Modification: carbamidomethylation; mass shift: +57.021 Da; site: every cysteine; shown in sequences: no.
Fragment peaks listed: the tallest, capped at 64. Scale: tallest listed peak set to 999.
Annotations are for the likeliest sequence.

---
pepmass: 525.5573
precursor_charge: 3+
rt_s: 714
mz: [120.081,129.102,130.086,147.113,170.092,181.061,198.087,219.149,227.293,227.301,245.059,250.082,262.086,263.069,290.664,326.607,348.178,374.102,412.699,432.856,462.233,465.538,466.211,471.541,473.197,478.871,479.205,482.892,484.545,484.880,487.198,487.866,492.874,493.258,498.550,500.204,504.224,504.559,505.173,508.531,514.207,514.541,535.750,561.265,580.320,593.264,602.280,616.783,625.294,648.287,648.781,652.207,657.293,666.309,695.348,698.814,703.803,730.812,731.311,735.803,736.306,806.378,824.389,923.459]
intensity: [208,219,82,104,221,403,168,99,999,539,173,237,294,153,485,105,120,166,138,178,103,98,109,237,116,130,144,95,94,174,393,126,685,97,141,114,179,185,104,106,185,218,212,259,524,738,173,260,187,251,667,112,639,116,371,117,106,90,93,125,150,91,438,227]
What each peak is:
* 147.11 = y1 +K
* 580.32 = y4 +YRN
* 290.66 = y4++
* 695.35 = y5 +D
* 348.18 = y5++
* 824.39 = y6 +E
* 412.70 = y6++
* 923.46 = y7 +V
* 462.23 = y7++
* 535.75 = y8++ +M[+15.9949]
* 593.26 = y9++ +D
* 657.29 = y10++ +Q
* 730.81 = y11++ +M[+15.9949]
* 262.09 = b2 +NM[+15.9949]
* 505.17 = b4 +QD
* 652.21 = b5 +M[+15.9949]
* 129.10 = y1-H2O
* 130.09 = y1-NH3
* 806.38 = y6-H2O
* 561.27 = y9-CH4SO++
* 625.29 = y10-CH4SO++
* 648.29 = y10-H2O++
* 648.78 = y10-NH3++
* 698.81 = y11-CH4SO++
* 198.09 = b2-CH4SO
* 245.06 = b2-NH3
* 504.22 = parent-CH4SO+++
* 263.07 = internal-DM[+15.9949]
* 504.56 = parent-CH4SO+++ M+1
* 731.31 = y11++ M+1
Leading candidate: NM[+15.9949]QDM[+15.9949]VEDYRNK - 99%
Calculated mass: 1573.6501 Da; Precursor mass error: -0.0 ppm; Intensity explained: 51%; Backbone bonds with an ion: 9 of 11; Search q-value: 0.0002; Order taken from the database: Y9-N11

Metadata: Species: Homo sapiens. The proteins had been digested by trypsin. Instrument: Orbitrap Exploris 480 (fragmentation by HCD).